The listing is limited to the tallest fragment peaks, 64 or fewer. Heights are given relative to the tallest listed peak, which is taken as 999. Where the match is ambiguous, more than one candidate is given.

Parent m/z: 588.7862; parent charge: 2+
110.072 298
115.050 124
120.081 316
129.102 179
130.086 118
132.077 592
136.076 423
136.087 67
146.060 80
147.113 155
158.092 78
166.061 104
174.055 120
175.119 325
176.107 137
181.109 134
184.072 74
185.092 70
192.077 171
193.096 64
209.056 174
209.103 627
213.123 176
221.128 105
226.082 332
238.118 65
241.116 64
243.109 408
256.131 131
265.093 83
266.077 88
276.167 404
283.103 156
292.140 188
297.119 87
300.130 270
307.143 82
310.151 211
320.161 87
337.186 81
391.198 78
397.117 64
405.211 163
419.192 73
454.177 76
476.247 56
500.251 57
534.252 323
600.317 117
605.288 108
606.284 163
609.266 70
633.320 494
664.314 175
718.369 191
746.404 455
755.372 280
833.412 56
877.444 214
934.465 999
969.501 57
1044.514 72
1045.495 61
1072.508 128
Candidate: NQGMLVEETR
Posterior probability: 99%
Modified residues: none
Formula: C47H81N15O18S
Theoretical neutral mass: 1175.5605 Da
Precursor error: -2.2 ppm
Bonds covered: 8 of 9
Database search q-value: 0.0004
Measured neutral mass: 1175.558 Da
Fragment matches: [(158.09, "y1-NH3"), (175.12, "y1"), (226.08, "b2-NH3"), (243.11, "b2"), (276.17, "y2"), (283.10, "b3-NH3"), (300.13, "b3"), (405.21, "y3"), (534.25, "y4"), (633.32, "y5"), (746.40, "y6"), (877.44, "y7"), (934.47, "y8"), (1044.51, "y9-H2O"), (1045.50, "y9-NH3")]

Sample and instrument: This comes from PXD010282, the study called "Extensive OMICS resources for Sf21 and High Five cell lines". Species listed for the study: Spodoptera frugiperda and Trichoplusia ni. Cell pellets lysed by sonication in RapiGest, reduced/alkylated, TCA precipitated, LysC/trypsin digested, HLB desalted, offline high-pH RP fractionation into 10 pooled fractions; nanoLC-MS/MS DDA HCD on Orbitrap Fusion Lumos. Experimental condition: strain: Sf21; material: cells; extract: tryptic peptides, high pH reversed-phase prefractionated; method: MaxQuant Andromeda peak list, HCD FTMS. The proteins were cleaved with trypsin. Where isotope peaks gave a fragment's charge, it was converted to its singly charged m/z.